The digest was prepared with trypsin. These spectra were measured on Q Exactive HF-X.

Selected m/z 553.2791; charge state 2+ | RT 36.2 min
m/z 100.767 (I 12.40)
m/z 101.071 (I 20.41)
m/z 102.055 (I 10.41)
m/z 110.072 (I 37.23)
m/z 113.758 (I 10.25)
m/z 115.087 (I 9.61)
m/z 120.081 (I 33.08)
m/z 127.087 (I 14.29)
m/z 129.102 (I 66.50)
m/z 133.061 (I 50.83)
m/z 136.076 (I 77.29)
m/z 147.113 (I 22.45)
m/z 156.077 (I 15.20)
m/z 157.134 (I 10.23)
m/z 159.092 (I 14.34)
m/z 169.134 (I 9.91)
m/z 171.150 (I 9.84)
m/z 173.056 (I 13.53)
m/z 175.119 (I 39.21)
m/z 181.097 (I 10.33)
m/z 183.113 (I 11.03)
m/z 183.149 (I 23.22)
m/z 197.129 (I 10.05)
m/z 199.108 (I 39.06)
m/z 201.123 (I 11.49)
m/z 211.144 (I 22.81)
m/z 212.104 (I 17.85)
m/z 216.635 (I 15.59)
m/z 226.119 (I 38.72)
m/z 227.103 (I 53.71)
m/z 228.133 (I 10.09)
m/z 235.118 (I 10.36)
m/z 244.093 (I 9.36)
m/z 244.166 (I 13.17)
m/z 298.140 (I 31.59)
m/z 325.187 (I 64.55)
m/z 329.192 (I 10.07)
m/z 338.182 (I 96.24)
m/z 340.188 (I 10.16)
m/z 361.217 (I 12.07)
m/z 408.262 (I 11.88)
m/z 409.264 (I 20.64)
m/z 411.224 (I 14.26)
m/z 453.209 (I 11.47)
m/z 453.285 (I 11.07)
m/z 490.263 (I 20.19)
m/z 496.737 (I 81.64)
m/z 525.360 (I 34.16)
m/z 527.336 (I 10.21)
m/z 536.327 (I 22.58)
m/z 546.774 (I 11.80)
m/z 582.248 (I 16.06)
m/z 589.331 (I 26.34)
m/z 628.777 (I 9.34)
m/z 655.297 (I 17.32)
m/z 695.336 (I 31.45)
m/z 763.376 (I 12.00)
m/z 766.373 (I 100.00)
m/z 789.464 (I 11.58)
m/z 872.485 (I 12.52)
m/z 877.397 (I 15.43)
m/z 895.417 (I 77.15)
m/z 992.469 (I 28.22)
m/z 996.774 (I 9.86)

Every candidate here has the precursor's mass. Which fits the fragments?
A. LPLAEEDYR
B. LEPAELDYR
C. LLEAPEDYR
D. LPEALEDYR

Result: D, LPEALEDYR. b and y ions that find a matching peak: 8 for A, 9 for B, 6 for C and 12 for D.

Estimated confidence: 99%
Identified fragments:
- 102.055: imm. E
- 136.076: imm. Y
- 175.119: y1+
- 183.149: a2+
- 211.144: b2+
- 298.140: int(PEA)
- 338.182: y2+
- 340.188: b3+
- 411.224: b4+
- 453.209: y3+
- 496.737: y8++
- 582.248: y4+
- 655.297: int(PEALED)
- 695.336: y5+
- 766.373: y6+
- 877.397: y7-H2O+
- 895.417: y7+
- 992.469: y8+